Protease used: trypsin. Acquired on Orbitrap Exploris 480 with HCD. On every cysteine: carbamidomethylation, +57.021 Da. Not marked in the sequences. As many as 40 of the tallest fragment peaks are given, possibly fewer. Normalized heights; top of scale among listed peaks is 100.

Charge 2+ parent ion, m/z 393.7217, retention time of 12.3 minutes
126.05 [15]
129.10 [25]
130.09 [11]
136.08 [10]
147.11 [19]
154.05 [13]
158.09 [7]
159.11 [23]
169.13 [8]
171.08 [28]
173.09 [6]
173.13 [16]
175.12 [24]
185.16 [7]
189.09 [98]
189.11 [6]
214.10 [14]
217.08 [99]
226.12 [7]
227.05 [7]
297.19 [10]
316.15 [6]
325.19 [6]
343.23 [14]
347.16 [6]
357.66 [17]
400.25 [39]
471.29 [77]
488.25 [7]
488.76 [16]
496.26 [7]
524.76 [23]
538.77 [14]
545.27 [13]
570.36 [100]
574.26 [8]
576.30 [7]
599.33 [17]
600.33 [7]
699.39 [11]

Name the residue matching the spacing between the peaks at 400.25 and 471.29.
The separation is 71.04, consistent with alanine (A) at residue mass 71.04.

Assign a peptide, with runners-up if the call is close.
SEVAGPVK (confidence 0.99)

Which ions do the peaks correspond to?
147.11 y1
343.23 y3
400.25 y4
471.29 y5
570.36 y6
699.39 y7
217.08 b2
316.15 b3
129.10 y1-H2O
130.09 y1-NH3
189.09 a2
226.12 int(AGP)
325.19 int(VAGP)

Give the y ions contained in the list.
y1, y3, y4, y5, y6 and y7.